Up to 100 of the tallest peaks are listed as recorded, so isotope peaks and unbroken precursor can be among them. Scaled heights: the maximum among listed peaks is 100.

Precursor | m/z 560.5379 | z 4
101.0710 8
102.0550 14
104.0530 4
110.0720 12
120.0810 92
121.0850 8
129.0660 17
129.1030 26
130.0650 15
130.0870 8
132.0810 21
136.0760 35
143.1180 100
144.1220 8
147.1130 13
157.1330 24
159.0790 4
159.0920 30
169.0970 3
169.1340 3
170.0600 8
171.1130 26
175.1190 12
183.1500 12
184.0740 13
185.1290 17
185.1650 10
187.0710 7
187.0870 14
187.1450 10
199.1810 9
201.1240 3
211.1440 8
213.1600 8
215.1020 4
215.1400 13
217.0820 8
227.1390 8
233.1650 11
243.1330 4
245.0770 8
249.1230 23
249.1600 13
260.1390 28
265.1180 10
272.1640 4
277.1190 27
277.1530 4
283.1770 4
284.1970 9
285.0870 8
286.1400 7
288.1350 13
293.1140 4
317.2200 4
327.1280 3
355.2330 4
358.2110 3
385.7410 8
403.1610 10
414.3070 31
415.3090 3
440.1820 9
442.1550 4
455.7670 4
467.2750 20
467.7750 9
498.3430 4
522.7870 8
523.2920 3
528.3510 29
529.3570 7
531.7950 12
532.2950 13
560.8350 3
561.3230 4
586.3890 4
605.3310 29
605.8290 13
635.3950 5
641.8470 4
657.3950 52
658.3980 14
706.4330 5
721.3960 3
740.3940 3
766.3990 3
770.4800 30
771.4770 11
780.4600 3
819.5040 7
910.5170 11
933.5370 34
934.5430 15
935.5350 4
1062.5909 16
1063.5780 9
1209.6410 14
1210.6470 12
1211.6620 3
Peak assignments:
mz,ion
102.0550,imm E
120.0810,imm F
121.0850,imm F M+1
129.1030,y1-18
130.0870,y1-17
136.0760,imm Y
143.1180,a2
144.1220,a2 M+1
147.1130,y1
159.0920,imm W
171.1130,b2
187.1450,int(IT-28)
215.1400,int(IT)
217.0820,int(DE-28)
243.1330,int(LE)
245.0770,int(DE)
249.1230,int(FE-28)
249.1600,int(YL-28)
260.1390,int(TW-28)
265.1180,int(EY-28)
272.1640,b3
277.1190,int(FE)
277.1530,int(YL)
288.1350,int(TW)
293.1140,int(EY)
385.7410,y6^2+
403.1610,int(TWD)
414.3070,y3
415.3090,y3 M+1
440.1820,int(FEY)
467.2750,y7^2+
467.7750,y7^2+ M+1
522.7870,y8-18^2+
523.2920,y8-18^2+ M+1
528.3510,y4
529.3570,y4 M+1
531.7950,y8^2+
532.2950,y8^2+ M+1
605.3310,y9^2+
605.8290,y9^2+ M+1
657.3950,y5
658.3980,y5 M+1
770.4800,y6
771.4770,y6 M+1
933.5370,y7
934.5430,y7 M+1
1062.5909,y8
1209.6410,y9
1210.6470,y9 M+1
Candidates:
1. GITWDENTLFEYLENPK[Trimethyl]K	85%
PTMs: trimethylation on K17
Molecular formula: C104H155N23O32
Theoretical neutral mass: 2238.1208 Da
Precursor error: +0.7 ppm
Protein: Cytochrome c (cyc-1, P00048)
Species: Neurospora crassa
Residues the ladder does not order: G1-I2, W4-L9, P16-K17

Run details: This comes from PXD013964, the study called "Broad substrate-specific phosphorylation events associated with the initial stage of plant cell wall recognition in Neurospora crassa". Sampled organism(s): Neurospora crassa. Recorded for this sample: strain: FGSC 2489; genotype: wild type; medium: Vogel's salts, pre-grown on 2% sucrose; treatment: D-galacturonic acid + L-rhamnose; dose: 1 mM each; time: 2 minute. The protease here was trypsin. For these measurements the instrument was Q Exactive.